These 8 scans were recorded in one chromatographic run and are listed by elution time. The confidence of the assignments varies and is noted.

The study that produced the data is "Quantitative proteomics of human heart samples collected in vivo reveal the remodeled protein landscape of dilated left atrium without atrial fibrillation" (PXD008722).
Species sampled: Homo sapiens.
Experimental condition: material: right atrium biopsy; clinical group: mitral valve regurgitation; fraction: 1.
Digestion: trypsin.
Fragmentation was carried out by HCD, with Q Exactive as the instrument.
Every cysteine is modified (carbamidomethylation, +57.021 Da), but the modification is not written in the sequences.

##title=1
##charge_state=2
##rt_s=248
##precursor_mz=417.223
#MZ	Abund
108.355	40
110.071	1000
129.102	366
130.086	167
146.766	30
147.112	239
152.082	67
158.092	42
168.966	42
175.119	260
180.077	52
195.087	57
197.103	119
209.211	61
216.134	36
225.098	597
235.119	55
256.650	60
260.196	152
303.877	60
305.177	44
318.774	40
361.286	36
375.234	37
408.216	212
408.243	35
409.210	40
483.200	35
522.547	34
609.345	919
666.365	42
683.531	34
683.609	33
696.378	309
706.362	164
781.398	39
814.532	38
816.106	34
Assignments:
110.071 imm. H
158.092 y1-NH3
175.119 y1
197.103 a2
225.098 b2
235.119 int(PH)
256.650 y4²⁺
305.177 y5²⁺
375.234 y3
408.216 p-H2O²⁺
609.345 y5
696.378 y6
Likeliest peptide: HSPHLSR
Confidence: likely, 80%

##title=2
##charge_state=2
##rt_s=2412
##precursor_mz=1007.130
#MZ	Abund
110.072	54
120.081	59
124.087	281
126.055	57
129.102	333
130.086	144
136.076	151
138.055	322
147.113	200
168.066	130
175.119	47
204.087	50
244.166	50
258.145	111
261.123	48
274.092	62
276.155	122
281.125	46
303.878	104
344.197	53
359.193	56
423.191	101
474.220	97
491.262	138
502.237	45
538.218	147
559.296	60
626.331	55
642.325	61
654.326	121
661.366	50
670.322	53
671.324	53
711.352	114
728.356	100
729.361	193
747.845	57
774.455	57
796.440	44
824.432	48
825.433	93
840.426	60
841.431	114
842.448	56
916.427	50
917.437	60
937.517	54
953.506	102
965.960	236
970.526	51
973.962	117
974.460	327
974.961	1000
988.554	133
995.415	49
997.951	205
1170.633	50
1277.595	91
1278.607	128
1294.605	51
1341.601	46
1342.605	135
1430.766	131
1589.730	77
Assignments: no ion series assigned
Likeliest peptide: unassigned

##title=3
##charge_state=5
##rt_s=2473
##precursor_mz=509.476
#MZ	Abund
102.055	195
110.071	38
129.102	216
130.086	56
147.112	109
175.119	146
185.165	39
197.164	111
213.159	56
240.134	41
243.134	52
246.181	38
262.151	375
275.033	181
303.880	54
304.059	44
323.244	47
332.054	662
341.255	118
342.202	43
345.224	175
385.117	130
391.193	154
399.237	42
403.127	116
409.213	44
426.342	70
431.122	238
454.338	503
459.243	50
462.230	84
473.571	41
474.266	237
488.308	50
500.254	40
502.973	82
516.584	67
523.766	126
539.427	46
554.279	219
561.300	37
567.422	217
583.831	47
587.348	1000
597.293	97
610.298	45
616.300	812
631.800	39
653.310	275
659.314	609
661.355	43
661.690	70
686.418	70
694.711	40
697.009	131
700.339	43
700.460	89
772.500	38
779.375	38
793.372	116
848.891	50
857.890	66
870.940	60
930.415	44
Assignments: no ion series assigned
Likeliest peptide: no peptide assigned

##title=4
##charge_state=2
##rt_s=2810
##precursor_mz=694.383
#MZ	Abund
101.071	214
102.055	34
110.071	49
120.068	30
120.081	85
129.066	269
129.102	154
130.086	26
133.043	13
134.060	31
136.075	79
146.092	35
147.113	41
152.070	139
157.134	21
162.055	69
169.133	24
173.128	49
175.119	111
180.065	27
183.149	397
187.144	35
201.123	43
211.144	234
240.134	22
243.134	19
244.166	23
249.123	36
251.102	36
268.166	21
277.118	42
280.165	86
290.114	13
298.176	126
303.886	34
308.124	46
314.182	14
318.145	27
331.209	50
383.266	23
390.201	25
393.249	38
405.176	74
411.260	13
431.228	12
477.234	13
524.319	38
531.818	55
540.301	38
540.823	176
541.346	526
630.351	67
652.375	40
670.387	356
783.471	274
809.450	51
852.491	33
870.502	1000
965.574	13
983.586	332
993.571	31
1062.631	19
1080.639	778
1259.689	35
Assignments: no ion series assigned
Likeliest peptide: no peptide assigned

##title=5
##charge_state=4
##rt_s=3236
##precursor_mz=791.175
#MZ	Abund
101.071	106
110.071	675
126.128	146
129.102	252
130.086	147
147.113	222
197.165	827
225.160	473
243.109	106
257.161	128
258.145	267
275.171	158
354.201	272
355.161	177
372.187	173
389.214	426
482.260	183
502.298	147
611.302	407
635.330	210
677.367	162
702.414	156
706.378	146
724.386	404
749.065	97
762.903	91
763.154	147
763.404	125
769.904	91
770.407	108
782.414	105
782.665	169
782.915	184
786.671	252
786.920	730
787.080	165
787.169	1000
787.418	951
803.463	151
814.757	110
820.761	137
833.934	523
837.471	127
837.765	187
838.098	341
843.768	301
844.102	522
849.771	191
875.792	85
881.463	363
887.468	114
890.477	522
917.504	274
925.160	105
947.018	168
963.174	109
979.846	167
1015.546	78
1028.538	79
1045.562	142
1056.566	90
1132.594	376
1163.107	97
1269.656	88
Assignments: no ion series assigned
Likeliest peptide: none found

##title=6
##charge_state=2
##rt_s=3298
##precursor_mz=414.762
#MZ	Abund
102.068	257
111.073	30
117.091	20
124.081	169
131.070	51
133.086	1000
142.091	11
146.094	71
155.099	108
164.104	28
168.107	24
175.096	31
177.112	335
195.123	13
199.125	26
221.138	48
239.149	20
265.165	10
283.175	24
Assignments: no ion series assigned
Likeliest peptide: none found

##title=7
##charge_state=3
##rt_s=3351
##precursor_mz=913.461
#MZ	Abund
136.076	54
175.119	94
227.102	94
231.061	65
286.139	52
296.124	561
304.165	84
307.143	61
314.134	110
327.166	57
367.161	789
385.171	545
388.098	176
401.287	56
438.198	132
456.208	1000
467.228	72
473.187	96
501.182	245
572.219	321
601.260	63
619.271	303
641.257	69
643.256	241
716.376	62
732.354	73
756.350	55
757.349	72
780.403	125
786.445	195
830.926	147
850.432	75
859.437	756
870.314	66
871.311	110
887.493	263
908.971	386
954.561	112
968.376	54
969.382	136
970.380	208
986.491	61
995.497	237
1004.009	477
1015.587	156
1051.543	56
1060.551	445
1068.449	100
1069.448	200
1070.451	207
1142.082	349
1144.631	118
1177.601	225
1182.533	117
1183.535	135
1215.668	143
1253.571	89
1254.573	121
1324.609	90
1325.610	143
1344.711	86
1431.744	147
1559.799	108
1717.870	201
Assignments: no ion series assigned
Likeliest peptide: unassigned

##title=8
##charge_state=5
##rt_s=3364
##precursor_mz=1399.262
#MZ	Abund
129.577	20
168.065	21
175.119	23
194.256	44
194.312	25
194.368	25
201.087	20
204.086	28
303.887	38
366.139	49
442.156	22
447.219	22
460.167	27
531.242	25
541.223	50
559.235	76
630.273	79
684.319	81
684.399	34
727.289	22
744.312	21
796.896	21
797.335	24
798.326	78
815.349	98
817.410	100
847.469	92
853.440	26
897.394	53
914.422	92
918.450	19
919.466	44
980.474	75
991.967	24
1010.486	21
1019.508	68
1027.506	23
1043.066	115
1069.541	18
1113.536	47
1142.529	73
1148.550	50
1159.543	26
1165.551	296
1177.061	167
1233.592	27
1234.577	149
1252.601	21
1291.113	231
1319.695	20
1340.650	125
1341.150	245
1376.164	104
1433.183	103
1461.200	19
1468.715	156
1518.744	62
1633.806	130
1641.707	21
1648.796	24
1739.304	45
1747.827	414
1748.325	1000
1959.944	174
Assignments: no ion series assigned
Likeliest peptide: none found